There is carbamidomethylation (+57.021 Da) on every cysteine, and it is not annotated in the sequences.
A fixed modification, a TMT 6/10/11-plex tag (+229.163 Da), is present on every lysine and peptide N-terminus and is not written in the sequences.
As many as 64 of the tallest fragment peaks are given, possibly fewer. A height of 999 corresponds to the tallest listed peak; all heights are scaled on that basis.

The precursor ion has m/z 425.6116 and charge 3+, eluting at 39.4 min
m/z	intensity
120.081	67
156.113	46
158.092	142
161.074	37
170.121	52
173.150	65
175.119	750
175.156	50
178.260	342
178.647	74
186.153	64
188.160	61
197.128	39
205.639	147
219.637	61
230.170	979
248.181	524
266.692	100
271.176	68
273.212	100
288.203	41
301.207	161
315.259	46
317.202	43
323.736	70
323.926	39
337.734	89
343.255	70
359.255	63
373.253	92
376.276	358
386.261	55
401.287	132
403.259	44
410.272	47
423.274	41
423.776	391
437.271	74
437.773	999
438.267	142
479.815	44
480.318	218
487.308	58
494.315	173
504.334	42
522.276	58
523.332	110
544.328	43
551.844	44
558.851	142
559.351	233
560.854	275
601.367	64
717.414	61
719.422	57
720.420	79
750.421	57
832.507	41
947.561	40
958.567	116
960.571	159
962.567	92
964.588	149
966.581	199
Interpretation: SKAELLR
Certainty: 0.99
Mods: only the fixed ones
Calculated monoisotopic mass: 1273.8124 Da
Precursor mass error: +0.5 ppm
Bonds covered: 6 of 6
Measured neutral mass: 1273.813 Da
Fragment matches:
ion	m/z
y1-NH3+	158.09
y1+	175.12
whole tag	230.17
y2-NH3+	271.18
y2+	288.20
b1+	317.20
b2++	337.73
b3++	373.25
y3+	401.29
b4++	437.77
y6++	479.82
b5++	494.32
y5+	601.37

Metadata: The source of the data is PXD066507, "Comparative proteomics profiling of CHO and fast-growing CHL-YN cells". The biological material was derived from Cricetulus griseus. Sample details: tmt channels: CHO-K1-IgG cells, CHL-YN-IgG cells, lung tissue (triplicates); fraction: 12. Enzymatic digestion was performed using trypsin. Acquisition: HCD on Orbitrap Fusion Lumos.